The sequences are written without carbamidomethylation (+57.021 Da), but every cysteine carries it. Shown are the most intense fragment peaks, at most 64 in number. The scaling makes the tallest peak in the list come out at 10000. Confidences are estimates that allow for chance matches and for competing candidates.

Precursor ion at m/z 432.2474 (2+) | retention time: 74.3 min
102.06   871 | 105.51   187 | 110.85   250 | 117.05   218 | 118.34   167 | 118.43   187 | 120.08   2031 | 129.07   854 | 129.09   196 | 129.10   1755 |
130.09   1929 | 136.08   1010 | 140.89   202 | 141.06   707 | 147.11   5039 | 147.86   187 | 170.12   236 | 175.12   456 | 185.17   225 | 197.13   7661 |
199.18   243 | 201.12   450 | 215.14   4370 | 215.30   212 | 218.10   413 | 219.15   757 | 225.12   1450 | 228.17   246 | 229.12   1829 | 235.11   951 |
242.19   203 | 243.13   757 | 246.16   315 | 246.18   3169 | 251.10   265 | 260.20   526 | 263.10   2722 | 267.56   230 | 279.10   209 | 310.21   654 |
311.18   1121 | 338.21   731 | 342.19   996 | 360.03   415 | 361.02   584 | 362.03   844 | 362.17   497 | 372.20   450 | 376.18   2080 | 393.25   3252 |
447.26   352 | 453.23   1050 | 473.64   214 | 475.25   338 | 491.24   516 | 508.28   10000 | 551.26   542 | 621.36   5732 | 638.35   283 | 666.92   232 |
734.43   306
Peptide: ELIDFVK
Estimated probability: 98%
Modifications: none
Elemental formula: C41H66N8O12
Calculated mass: 862.4800 Da
Error: +0.3 ppm
Bond coverage: 5 of 6
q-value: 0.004
Neutral mass: 862.480 Da
Order not fixed by the main ion series: E1-L2
Assigned peaks: 147.11 y1; 246.18 y2; 393.25 y3; 508.28 y4; 621.36 y5; 311.18 y5++; 243.13 b2; 129.10 y1-H2O; 130.09 y1-NH3; 228.17 y2-H2O; 491.24 y4-NH3; 225.12 b2-H2O; 338.21 b3-H2O; 453.23 b4-H2O; 102.06 a1; 215.14 a2; 201.12 int. ID-CO; 229.12 int. ID; 235.11 int. DF-CO; 263.10 int. DF; 362.17 int. DFV; 376.18 int. IDF; 475.25 int. IDFV; 120.08 F immonium

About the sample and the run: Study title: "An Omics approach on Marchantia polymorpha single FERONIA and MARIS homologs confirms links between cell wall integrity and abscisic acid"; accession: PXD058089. Species of origin: Marchantia polymorpha. Conditions of this sample: run type: fraction series; material: thallus with rhizoids; pooled conditions: Tak-1, Tak-2, Mpfer-1, Mpmri-1; extract: strong cation exchange fractionation; fraction: SCX fraction 5. Proteins were digested with trypsin. Instrument = Q Exactive Plus; fragmentation = HCD.